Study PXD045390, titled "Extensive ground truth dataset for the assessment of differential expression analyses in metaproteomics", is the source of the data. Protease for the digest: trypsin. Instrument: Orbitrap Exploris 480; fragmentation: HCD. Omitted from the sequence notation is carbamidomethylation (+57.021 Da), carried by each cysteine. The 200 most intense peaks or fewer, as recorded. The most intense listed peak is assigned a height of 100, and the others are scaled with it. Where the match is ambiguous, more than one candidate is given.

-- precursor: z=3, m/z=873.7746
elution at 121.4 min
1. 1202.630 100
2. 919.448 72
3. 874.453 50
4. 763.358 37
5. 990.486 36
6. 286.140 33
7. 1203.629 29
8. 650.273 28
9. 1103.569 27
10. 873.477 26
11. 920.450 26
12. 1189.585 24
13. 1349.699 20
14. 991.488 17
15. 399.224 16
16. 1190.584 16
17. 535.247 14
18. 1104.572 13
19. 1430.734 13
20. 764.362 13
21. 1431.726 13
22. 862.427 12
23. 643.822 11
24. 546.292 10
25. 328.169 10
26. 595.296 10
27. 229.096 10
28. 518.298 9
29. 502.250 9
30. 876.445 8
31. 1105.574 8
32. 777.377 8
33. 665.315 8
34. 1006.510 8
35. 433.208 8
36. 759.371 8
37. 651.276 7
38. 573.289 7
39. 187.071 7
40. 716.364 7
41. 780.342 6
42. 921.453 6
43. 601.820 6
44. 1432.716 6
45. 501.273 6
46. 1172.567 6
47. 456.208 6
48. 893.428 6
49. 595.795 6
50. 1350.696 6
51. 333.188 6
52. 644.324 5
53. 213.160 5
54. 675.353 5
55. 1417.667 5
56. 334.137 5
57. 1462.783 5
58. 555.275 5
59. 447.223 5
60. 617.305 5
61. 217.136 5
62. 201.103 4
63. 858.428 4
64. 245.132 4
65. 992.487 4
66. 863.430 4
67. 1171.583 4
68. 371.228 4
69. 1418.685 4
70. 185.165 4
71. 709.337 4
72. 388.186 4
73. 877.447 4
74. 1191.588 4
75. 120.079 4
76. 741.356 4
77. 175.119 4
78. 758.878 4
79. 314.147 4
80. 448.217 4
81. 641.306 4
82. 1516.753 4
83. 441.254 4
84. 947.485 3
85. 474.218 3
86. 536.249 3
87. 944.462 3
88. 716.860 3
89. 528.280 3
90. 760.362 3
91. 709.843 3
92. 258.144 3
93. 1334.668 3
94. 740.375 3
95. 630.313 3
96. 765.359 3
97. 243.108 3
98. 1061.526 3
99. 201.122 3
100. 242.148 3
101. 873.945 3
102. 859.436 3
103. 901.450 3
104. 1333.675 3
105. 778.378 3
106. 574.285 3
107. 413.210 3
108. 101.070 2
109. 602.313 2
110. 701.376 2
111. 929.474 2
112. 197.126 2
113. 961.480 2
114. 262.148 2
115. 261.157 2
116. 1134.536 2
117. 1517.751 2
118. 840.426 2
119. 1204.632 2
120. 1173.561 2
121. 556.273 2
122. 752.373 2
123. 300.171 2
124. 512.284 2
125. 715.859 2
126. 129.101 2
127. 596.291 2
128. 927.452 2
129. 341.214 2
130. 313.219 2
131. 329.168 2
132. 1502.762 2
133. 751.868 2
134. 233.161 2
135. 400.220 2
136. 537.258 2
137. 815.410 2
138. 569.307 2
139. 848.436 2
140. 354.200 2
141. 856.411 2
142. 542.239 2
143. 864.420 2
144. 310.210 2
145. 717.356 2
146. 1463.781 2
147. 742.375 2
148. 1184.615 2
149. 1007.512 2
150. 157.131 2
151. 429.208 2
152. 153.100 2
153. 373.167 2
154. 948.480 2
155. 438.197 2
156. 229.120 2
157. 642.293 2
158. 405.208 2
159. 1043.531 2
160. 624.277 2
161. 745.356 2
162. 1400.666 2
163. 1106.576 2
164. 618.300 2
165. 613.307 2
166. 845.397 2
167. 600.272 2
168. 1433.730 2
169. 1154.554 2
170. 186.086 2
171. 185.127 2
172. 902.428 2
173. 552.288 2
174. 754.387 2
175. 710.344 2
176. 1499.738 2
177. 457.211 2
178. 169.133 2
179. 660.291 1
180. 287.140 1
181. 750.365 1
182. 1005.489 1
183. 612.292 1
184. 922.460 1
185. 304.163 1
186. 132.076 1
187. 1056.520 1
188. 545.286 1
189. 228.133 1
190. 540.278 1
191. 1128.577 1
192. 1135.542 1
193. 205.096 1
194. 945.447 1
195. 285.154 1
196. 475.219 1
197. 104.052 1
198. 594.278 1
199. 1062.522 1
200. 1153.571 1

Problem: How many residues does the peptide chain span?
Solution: It contains 26 residues.

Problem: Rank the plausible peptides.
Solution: VEGSTVGFVANQPMVLAGVLDSDASR
ID confidence: 0.99
Alternatives: none in contention

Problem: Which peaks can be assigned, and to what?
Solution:
- y1, 175.12
- y2, 262.15
- y3, 333.19
- y4, 448.22
- y5, 535.25
- y6, 650.27
- y7, 763.36
- y8, 862.43
- y9, 919.45
- y10, 990.49
- y11, 1103.57
- y11^2+, 552.29
- y12, 1202.63
- y12^2+, 601.82
- y13, 1333.68
- y14, 1430.73
- b2, 229.12
- b3, 286.14
- b4, 373.17
- b5, 474.22
- b6, 573.29
- b7, 630.31
- b8, 777.38
- b9, 876.45
- b10, 947.49
- b11, 1061.53
- b12, 1189.59
- b14, 1417.67
- b15, 1516.75
- y8-NH3, 845.40
- y9-NH3, 902.43
- y12-H2O, 1184.62
- b5-H2O, 456.21
- b6-H2O, 555.28
- b7-H2O, 612.29
- b8-H2O, 759.37
- b9-H2O, 858.43
- b10-H2O, 929.47
- b12-H2O, 1171.58
- b12-NH3, 1172.57
- a2, 201.12
- a3, 258.14
- a7, 602.31
- int(LA), 185.13
- int(VL-CO), 185.17
- int(AN), 186.09
- int(GF), 205.10
- int(VL), 213.16
- int(AGV), 228.13
- int(LAG), 242.15
- int(NQ), 243.11
- int(VAN), 285.15
- int(VGF), 304.16
- int(ANQ), 314.15
- int(PMV), 328.17
- int(PMVL), 441.25
- int(PMVLAG), 569.31
- Q immonium, 101.07
- M immonium, 104.05
- F immonium, 120.08
- b3 M+1, 287.14
- b5-H2O M+1, 457.21
- b5 M+1, 475.22
- y5 M+1, 536.25
- y6 M+1, 651.28
- y7 M+1, 764.36
- y7 M+2, 765.36
- b8 M+1, 778.38
- b9-H2O M+1, 859.44
- y8 M+1, 863.43
- b9 M+1, 877.45
- y9 M+1, 920.45
- y9 M+2, 921.45
- y9 M+3, 922.46
- y10 M+1, 991.49
- y10 M+2, 992.49
- b11 M+1, 1062.52
- y11 M+1, 1104.57
- b12-NH3 M+1, 1173.56
- b12 M+1, 1190.58
- b12 M+2, 1191.59
- y12 M+1, 1203.63
- y12 M+2, 1204.63
- y13 M+1, 1334.67
- y14 M+1, 1431.73
- b15 M+1, 1517.75
Likely interfering peptide: GEVLFPVLIDYPEEK, charge 2, m/z 874.47; its peaks: b2 187.07, b4 399.22, y4 502.25, b5 546.29, y5 665.32, y6 780.34, y7 893.43, y8 1006.51, y9 1105.57, y11 1349.70, y12 1462.78